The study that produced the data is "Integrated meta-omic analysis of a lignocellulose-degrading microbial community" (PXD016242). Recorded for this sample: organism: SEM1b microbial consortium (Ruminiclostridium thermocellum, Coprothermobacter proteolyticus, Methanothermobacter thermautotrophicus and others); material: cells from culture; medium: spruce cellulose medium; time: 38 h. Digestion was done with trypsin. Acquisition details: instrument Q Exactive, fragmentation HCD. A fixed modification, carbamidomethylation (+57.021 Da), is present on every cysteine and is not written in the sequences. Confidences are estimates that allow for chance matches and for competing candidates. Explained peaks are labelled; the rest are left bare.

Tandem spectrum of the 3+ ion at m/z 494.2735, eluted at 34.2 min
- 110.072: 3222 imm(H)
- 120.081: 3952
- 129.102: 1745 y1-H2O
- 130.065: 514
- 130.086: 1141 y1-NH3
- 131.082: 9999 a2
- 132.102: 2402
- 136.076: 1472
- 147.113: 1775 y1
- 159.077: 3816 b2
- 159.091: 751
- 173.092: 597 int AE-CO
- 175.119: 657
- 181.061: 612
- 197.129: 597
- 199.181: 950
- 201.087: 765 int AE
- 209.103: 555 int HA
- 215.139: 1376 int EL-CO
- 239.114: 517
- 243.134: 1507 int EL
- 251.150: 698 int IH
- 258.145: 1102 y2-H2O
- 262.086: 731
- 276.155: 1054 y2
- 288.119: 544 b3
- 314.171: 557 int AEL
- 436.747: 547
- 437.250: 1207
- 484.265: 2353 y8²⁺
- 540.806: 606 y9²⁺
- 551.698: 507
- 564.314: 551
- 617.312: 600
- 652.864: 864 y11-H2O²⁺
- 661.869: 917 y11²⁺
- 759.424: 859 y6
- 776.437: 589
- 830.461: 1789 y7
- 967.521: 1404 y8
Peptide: SAELIHALEQIEK
P(correct): 99%
Other candidates: -
Elemental formula: C65H109N17O22; Theoretical neutral mass: 1479.7933 Da; Precursor mass error: +3.6 ppm; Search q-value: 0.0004; Protein match: Transcription termination/antitermination protein NusA (nusA, L7VMW8); Residues: 2-14; Protein's organism: Thermoclostridium stercorarium; Precursor neutral mass: 1479.799 Da; Order not shown by the fragments: S1-A2, L8-I11